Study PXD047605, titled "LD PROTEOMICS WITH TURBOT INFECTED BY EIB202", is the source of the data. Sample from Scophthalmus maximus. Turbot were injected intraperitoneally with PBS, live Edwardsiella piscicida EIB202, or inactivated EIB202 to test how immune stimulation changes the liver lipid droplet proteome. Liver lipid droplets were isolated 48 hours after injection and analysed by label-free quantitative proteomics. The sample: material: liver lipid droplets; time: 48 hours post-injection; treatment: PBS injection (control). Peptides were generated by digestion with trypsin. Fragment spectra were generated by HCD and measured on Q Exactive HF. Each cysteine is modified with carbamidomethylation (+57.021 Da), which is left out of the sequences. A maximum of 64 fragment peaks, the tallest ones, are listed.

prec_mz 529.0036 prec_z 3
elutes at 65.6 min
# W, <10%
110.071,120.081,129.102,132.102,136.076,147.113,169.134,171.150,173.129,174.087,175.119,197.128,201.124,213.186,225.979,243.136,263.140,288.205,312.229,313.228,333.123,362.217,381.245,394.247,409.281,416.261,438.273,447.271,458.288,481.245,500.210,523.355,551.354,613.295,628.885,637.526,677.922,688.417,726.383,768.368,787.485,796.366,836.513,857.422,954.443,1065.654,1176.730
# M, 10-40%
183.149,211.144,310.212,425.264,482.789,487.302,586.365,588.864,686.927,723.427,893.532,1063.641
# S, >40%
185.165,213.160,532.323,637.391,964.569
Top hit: LVVPLVAGLHVAQLR
Probability: 99%
Not ruled out: none found
Modifications: none
Calculated monoisotopic mass: 1583.9875 Da
Mass error: +0.9 ppm
Backbone bonds with an ion: 13 of 14
Observed mass: 1583.989 Da
Peaks accounted for: H immonium 110.071, VP-28 internal 169.134, y1 175.119, PL-28 internal 183.149, a2 185.165, VP internal 197.128, PL internal 211.144, b2 213.160, y2 288.205, VPL internal 310.212, b3 312.229, y6^2 362.217, b4 409.281, y3 416.261, y12^3 425.264, PLVAG internal 438.273, y8^2 447.271, y13^3 458.288, y9^2 482.789, y4 487.302, y10^2 532.323, PLVAGL internal 551.354, y5 586.365, y11^2 588.864, y12^2 637.391, y13^2 686.927, y6 723.427, y7 836.513, y8 893.532, y9 964.569, y10 1063.641, y11 1176.730